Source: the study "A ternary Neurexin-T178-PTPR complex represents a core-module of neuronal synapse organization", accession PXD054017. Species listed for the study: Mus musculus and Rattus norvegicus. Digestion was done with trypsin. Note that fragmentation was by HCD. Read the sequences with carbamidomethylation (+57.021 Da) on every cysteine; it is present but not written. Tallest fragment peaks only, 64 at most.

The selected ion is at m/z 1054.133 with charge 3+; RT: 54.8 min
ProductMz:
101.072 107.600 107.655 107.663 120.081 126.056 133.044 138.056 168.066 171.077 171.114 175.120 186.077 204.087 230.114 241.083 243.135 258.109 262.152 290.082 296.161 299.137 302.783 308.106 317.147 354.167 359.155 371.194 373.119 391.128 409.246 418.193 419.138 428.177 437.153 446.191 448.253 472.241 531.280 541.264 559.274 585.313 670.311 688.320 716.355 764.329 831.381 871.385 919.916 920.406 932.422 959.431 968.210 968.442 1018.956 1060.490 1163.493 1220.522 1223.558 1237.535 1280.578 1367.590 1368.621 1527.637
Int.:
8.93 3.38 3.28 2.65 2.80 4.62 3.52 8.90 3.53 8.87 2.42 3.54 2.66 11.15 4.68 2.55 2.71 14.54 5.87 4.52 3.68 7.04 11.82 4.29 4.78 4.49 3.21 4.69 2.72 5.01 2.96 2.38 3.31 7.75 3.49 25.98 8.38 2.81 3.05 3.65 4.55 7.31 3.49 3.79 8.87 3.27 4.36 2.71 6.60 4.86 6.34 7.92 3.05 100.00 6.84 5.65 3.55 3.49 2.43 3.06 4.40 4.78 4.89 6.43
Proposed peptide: STQEIEFCETPPTLCSGYQTDMHSVSR, secure
Modifications: only the fixed ones | Share of listed intensity explained: 81% | Bond coverage: 21 of 26 | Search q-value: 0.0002 | From protein: Teneurin transmembrane protein 1 (Tenm1, A0ABK0LR19) | Species: Rattus norvegicus | Neutral mass: 3159.377 Da
Peak identities: 175.120 y1 +R | 262.152 y2 +S | 448.253 y4 +SV | 585.313 y5 +H | 716.355 y6 +M | 831.381 y7 +D | 932.422 y8 +T | 1060.490 y9 +Q | 1223.558 y10 +Y | 1280.578 y11 +G | 1367.590 y12 +S | 1527.637 y13 +C | 764.329 y13++ | 871.385 y15++ +TL | 919.916 y16++ +P | 968.442 y17++ +P | 1018.956 y18++ +T | 1163.493 y20++ +CE | 317.147 b3 +STQ | 446.191 b4 +E | 559.274 b5 +I | 688.320 b6 +E | 959.431 y17-H2O++ | 171.077 b2-H2O | 299.137 b3-H2O | 428.177 b4-H2O | 541.264 b5-H2O | 670.311 b6-H2O | 418.193 a4 | 531.280 a5 | 230.114 int TQ | 243.135 int EI | 258.109 int QE | 290.082 int CE | 296.161 int TPP | 308.106 int FC | 359.155 int TQE | 371.194 int QEI | 373.119 int CET-H2O | 391.128 int CET | 409.246 int PPTL | 419.138 int EFC-H2O | 437.153 int EFC | 472.241 int TQEI | 101.072 imm(Q) | 120.081 imm(F) | 133.044 imm(C(cam))